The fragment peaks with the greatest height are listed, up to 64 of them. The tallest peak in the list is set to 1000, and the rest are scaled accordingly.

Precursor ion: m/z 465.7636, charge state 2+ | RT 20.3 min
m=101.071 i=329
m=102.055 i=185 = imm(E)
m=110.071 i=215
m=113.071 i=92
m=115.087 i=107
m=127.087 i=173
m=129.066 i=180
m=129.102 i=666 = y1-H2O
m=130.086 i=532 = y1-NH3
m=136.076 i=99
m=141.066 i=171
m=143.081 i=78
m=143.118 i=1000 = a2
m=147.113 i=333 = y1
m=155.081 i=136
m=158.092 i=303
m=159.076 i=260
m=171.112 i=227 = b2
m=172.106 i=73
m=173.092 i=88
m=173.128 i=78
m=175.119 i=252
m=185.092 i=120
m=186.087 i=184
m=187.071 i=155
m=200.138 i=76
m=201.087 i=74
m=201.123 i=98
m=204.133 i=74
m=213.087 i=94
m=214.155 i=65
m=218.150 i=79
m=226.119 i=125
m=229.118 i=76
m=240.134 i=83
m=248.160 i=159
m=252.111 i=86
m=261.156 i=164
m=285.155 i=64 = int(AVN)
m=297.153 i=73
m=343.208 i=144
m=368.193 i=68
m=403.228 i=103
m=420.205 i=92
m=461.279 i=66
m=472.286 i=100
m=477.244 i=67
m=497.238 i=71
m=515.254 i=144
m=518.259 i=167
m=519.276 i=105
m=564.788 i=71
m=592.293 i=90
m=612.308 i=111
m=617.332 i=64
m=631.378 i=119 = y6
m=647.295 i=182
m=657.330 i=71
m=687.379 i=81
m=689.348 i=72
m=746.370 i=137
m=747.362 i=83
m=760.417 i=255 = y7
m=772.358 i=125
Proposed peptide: AVEAVNTVK
How sure: 90%
Mods: none
Chemical formula: C40H71N11O14
Theoretical neutral mass: 929.5182 Da
Matched intensity: 34%
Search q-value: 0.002
Taxon: Chlorella vulgaris
Order taken from the database: A1-V2, A4-V8

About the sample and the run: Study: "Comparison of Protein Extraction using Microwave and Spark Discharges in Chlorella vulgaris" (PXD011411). Organism(s): Chlorella vulgaris. Experimental condition: material: whole cells; treatment: spark discharge; extract: pellet; time: directly processed. Digestion was done with trypsin. These are HCD spectra acquired on Q Exactive.